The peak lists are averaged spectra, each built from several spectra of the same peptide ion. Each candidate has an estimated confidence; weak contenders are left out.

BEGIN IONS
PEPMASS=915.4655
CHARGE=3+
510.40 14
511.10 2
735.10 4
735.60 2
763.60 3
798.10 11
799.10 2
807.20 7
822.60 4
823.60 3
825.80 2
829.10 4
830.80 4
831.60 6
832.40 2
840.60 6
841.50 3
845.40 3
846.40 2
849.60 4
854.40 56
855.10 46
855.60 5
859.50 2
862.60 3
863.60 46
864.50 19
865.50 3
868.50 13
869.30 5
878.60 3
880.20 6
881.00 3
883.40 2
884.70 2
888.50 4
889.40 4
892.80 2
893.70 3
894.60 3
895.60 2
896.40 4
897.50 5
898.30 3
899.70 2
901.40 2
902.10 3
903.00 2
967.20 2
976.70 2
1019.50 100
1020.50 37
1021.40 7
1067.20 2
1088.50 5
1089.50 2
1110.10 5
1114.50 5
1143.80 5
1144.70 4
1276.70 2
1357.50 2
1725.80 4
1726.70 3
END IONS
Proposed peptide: IMQMVDEKLPGLIGSIPGPFGEEMR (confidence 90%)
Modifications: none
Molecular formula: C121H198N30O36S3
Monoisotopic mass: 2743.3747 Da
Cleavages seen: 5 of 24
Protein's organism: Rattus norvegicus
Residues the ladder does not order: I1-L9, P10-I13, P17-R25
Peaks accounted for: {"y9": 1019.50, "b16-H2O++": 854.40, "b16++": 863.60, "y9 13C": 1020.50, "y9++": 510.40, "b15-H2O++": 798.10, "b15++": 807.20, "b9": 1088.50, "y10-H2O": 1114.50, "b13++": 735.10, "y16++": 829.10, "b16": 1725.80, "b14++": 763.60, "b16 13C": 1726.70, "b9 13C": 1089.50}

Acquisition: The sample was prepared from Rattus norvegicus. Precursors were fragmented using CID. Low-resolution MS/MS; allow 0.5 m/z on fragment masses.